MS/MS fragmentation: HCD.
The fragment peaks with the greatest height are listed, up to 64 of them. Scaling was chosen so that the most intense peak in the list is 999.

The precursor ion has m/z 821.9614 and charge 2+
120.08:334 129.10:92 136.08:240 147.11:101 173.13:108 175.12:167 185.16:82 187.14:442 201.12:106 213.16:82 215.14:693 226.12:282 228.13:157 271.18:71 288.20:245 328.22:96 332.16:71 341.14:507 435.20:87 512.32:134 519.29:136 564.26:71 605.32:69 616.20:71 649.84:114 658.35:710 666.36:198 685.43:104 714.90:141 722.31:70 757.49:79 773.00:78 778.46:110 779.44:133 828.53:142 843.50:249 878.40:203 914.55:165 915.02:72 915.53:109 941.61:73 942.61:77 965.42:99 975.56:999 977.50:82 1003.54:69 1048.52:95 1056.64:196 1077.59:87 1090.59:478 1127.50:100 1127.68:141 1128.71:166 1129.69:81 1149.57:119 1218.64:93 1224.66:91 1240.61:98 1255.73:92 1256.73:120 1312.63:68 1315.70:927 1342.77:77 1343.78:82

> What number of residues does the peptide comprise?
15 residues in total.

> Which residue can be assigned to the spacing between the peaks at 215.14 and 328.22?
Observed 113.08, residue mass 113.08, matched to leucine or isoleucine (L/I).

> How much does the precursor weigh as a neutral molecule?
1641.908 Da, calculated as (m/z − 1.00728) × 2.

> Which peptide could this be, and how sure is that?
TIIPQDPVLFSGSLR (prob. 99%)

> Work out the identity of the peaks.
175.12 = y1, 288.20 = y2, 519.29 = y5, 666.36 = y6, 779.44 = y7, 975.56 = y9, 1090.59 = y10, 1218.64 = y11, 1315.70 = y12, 658.35 = y12²⁺, 714.90 = y13²⁺, 215.14 = b2, 328.22 = b3, 271.18 = y2-NH3, 649.84 = y12-NH3²⁺, 187.14 = a2, 173.13 = SL-CO internal, 185.16 = VL-CO internal, 201.12 = SL internal, 213.16 = VL internal, 226.12 = PQ internal, 341.14 = PQD internal, 120.08 = Imm-F

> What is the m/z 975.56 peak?
The signal at m/z 975.56 corresponds to y9, namely the last 9 residues (PVLFSGSLR), charge 1+.

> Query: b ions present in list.
b2 and b3.

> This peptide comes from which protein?
Multidrug resistance-associated protein 1 (ABCC1, P33527), residues 1371 to 1385.

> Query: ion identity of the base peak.
The ion at m/z 975.56 is y9, corresponding to the last 9 residues (PVLFSGSLR), charge 1+.